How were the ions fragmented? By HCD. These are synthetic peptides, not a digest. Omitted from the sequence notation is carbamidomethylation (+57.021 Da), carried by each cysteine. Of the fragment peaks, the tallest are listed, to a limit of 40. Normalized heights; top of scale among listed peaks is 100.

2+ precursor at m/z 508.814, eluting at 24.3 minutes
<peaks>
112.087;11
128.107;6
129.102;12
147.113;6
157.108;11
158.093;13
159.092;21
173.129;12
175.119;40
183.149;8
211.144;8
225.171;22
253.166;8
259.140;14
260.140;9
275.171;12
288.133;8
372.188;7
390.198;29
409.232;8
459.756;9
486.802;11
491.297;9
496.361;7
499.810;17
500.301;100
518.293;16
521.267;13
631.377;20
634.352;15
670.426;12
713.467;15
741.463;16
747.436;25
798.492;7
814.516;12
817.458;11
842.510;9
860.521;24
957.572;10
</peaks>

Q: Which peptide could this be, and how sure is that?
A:
* RLLLSSATR	99%

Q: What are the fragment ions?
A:
112.09	imm R-NH3
157.11	y1-H2O
158.09	y1-NH3
175.12	y1
253.17	b2-NH3
259.14	y2-NH3
496.36	b4
499.81	precursor-H2O++
500.30	precursor-NH3++
521.27	y5
634.35	y6
670.43	b6
713.47	a7
741.46	b7
747.44	y7
814.52	a8
842.51	b8
860.52	y8

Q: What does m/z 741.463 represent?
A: The m/z 741.463 peak is b7, meaning the first 7 residues (RLLLSSA), charge 1+.

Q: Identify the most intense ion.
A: You are looking at precursor-NH3++ at m/z 500.301, which corresponds to the whole peptide after loss of ammonia.

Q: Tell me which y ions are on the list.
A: y1, y5, y6, y7 and y8.

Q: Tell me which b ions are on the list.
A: b4, b6, b7 and b8.